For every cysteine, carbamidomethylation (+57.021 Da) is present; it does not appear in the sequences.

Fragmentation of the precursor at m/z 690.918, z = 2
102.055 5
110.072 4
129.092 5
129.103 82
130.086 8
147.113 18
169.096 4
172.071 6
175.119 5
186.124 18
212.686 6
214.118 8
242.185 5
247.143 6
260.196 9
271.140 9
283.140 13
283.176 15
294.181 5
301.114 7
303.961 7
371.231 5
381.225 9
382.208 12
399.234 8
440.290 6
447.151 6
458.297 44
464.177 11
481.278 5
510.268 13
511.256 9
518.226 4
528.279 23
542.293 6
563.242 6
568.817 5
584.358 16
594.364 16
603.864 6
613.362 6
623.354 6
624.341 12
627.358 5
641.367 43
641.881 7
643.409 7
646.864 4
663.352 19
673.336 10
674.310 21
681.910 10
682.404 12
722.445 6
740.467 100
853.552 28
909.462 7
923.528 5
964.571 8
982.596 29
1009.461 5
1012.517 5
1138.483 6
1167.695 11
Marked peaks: {"y1 +K": 147.113, "y2 +I": 260.196, "y4 +PT": 458.297, "y6 +GK": 643.409, "y7 +P": 740.467, "y8 +L": 853.552, "y9 +E": 982.596, "y11 +GK": 1167.695, "y11^2+": 584.358, "b2 +VN": 214.118, "b3 +G": 271.140, "b4 +K": 399.234, "b5 +E": 528.279, "b6 +L": 641.367, "b9 +PGK": 923.528, "y1-H2O": 129.103, "y1-NH3": 130.086, "y2-H2O": 242.185, "y4-H2O": 440.290, "y7-H2O": 722.445, "y9-H2O": 964.571, "b4-H2O": 381.225, "b4-NH3": 382.208, "b5-H2O": 510.268, "b5-NH3": 511.256, "b6-H2O": 623.354, "b6-NH3": 624.341, "a2": 186.124, "a6": 613.362, "prec-H2O^2+": 681.910, "prec-NH3^2+": 682.404, "internal NG": 172.071, "internal PGK": 283.176, "internal KEL": 371.231, "internal PGKPT": 481.278, "internal PGKPTI": 594.364, "immonium E": 102.055}
Top hit: VNGKELPGKPTIK
Match confidence: 0.99
Chemical formula: C62H109N17O18; Monoisotopic mass: 1379.8136 Da; Matched intensity: 76%; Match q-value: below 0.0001; Taxon: Mus musculus; Neutral mass: 1379.821 Da

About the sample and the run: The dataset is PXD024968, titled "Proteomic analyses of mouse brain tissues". Species: Mus musculus. Enzyme used for proteolysis: trypsin. Recorded with HCD fragmentation (instrument: Q Exactive HF).